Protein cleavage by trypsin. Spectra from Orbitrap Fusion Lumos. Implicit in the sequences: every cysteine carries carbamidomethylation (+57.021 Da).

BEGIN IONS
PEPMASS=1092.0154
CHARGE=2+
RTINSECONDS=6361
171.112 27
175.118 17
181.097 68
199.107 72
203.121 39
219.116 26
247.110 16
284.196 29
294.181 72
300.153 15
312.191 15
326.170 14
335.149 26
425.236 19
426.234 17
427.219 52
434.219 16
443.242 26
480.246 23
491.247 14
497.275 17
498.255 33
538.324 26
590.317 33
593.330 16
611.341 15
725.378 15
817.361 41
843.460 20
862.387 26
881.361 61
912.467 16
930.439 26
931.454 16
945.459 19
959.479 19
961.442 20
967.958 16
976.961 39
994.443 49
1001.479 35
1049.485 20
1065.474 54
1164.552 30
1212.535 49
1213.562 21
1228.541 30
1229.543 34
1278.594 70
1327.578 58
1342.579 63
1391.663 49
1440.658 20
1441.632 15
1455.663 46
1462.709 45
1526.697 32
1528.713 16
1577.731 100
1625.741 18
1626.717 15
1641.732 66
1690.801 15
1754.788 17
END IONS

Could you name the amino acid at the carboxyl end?
Arginine, i.e. R.

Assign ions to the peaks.
175.118 [y1], 203.121 [a2], 294.181 [int PTI-H2O], 300.153 [int IN(deam)A], 312.191 [int PTI], 335.149 [y2], 427.219 [int PTIN(deam)], 434.219 [y3], 498.255 [int PTIN(deam)A], 611.341 [int PTIN(deam)AI], 817.361 [y7-CH4SO], 881.361 [y7], 930.439 [y8-CH4SO], 967.958 [y17-H2O^2], 976.961 [y17^2], 994.443 [y8], 1001.479 [y9-CH4SO], 1065.474 [y9], 1228.541 [y10], 1229.543 [y10 13C], 1342.579 [y11], 1391.663 [y12-CH4SO], 1455.663 [y12], 1462.709 [y13-CH4SO], 1526.697 [y13], 1577.731 [y14-CH4SO], 1641.732 [y14], 1754.788 [y15]

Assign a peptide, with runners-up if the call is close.
MVPTIN(deam)AINYALGNEM(ox)VCR
Match probability: 0.99
Alternatives: nothing close